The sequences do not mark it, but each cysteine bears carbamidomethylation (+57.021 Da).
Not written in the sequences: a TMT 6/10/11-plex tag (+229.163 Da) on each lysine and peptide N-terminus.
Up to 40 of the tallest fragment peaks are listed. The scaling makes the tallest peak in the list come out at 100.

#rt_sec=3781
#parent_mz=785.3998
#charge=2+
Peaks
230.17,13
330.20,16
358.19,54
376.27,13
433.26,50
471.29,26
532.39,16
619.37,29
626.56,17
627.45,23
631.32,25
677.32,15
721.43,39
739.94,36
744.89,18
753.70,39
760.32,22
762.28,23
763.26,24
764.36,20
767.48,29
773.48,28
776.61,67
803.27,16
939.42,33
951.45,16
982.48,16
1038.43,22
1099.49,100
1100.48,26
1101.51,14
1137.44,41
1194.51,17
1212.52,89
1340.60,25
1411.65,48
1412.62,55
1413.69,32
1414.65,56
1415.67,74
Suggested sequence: QICCCSVGK
ID confidence: 0.60
Lower-ranked matches: QLCCCSVGK, probability 0.40
Observed mass: 1568.785 Da
Annotation (top candidate): 330.20 a1 | 358.19 b1 | 376.27 y1 | 433.26 y2 | 471.29 b2 | 532.39 y3 | 619.37 y4 | 631.32 b3 | 762.28 y5-NH3 | 773.48 b4-H2O | 776.61 precursor-H2O++ | 939.42 y6 | 951.45 b5 | 1038.43 b6 | 1099.49 y7 | 1100.48 y7 isotope | 1137.44 b7 | 1194.51 b8 | 1212.52 y8

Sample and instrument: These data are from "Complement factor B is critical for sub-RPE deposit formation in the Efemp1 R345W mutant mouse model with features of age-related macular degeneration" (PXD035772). Material from Mus musculus was analysed. The protease here was trypsin. Acquired on Orbitrap Fusion Lumos with CID. The fragment scans are low resolution (about ±0.5 m/z).